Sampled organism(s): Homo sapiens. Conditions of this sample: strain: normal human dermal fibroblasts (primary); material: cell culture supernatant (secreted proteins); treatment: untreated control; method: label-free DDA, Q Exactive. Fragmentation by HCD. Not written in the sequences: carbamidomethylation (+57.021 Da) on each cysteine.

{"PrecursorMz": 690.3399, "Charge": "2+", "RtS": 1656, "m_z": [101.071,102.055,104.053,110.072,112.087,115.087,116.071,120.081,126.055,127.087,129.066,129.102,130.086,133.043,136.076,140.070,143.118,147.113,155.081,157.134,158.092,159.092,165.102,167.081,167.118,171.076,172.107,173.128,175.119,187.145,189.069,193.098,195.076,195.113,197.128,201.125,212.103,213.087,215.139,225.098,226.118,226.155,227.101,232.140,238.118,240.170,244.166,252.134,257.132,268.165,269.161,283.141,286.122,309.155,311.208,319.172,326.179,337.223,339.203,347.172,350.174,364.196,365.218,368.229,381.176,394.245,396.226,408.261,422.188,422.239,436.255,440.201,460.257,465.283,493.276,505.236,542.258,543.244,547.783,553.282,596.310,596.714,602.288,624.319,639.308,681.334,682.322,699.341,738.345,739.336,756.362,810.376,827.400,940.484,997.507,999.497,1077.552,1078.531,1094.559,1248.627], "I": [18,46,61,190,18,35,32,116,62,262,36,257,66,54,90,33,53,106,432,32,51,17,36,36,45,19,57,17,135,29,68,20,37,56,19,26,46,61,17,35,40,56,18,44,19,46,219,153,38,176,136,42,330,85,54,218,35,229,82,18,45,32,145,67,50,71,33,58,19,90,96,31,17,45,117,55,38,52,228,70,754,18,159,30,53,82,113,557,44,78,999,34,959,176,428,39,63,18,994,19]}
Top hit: MGPPGLAGPPGESGR
Conf.: near certain
Modified residues: none
Elemental formula: C58H94N18O19S
Calculated monoisotopic mass: 1378.6663 Da
Precursor error: -0.8 ppm
Backbone bonds with an ion: 13 of 14
Source protein: Collagen alpha-1(I) chain (COL1A1, P02452)
Residues: 1000-1014
Protein's organism: Homo sapiens
Observed mass: 1378.665 Da
Order not fixed by the main ion series: G11-E12
What each peak is:
101.071 internal-AG-CO
102.055 E immonium
104.053 M immonium
112.087 R-NH3 immonium
127.087 internal-GP-CO
129.066 internal-AG
155.081 internal-GP
158.092 y1-NH3
167.118 internal-PP-CO
175.119 y1
189.069 b2
195.113 internal-PP
226.118 internal-AGP
232.140 y2
252.134 internal-GPP
268.165 internal-PGL
286.122 b3
309.155 internal-GPPG
319.172 y3
339.203 internal-PGLA
350.174 y7++
365.218 internal-PPGL
381.176 internal-PPGE
396.226 internal-PGLAG
422.188 b5-H2O
436.255 internal-PPGLA
440.201 b5
493.276 internal-PPGLAG
505.236 y5
547.783 y12++
553.282 b6
596.310 y13++
602.288 y6
624.319 b7
681.334 b8
682.322 y7-NH3
699.341 y7
739.336 y8-NH3
756.362 y8
810.376 y9-NH3
827.400 y9
940.484 y10
997.507 y11
1094.559 y12
1248.627 y14